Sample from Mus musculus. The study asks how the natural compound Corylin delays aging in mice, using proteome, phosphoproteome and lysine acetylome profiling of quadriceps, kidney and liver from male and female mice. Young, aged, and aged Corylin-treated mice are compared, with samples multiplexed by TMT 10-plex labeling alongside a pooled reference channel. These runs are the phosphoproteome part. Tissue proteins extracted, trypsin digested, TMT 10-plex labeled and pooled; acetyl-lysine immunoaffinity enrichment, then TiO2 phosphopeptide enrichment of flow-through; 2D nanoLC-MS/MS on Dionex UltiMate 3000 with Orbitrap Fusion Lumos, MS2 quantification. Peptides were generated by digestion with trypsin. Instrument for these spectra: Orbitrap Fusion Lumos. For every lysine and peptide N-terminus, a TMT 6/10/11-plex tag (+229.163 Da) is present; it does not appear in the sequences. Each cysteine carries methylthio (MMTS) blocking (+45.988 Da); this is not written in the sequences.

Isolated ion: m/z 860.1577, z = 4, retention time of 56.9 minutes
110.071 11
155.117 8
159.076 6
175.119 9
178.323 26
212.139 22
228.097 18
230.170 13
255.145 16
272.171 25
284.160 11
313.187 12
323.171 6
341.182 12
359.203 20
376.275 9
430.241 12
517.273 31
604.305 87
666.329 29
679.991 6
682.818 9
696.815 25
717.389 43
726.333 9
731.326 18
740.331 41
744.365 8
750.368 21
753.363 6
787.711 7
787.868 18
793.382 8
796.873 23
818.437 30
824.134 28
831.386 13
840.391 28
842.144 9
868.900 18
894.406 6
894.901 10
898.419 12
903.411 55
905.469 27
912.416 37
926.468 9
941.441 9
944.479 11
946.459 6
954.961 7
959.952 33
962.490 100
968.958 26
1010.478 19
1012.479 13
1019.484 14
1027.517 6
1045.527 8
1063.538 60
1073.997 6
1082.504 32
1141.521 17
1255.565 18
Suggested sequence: SSFDSSTAENHSLSGSLTGS[+79.9663]LTGSTLSSASPR (0.50); SSFDSSTAENHSLSGS[+79.9663]LTGSLTGSTLSSASPR (0.25); SSFDSSTAENHSLSGSLT[+79.9663]GSLTGSTLSSASPR (0.10)
Protein: 5'-AMP-activated protein kinase catalytic subunit alpha-2 (Prkaa2, Q8BRK8)
Identified fragments (first sequence): 110.071 immonium H | 159.076 internal TG | 175.119 y1 | 230.170 tag ion | 255.145 y2-NH3 | 272.171 y2 | 359.203 y3 | 430.241 y4 | 517.273 y5 | 604.305 y6 | 666.329 b4 | 696.815 b11^2 | 717.389 y7 | 731.326 b12-H2O^2 | 740.331 b12^2 | 753.363 b5 | 787.868 b13-H2O^2 | 796.873 b13^2 | 818.437 y8 | 831.386 b14-H2O^2 | 840.391 b6 | 868.900 b15^2 | 903.411 b16-H2O^2 | 905.469 y9 | 912.416 b16^2 | 941.441 b7 | 944.479 y10-H2O | 959.952 b17-H2O^2 | 962.490 y10 | 968.958 b17^2 | 1010.478 b18-H2O^2 | 1012.479 b8 | 1019.484 b18^2 | 1045.527 y11-H2O | 1063.538 y11 | 1082.504 b20-H3PO4^2 | 1141.521 b9 | 1255.565 b10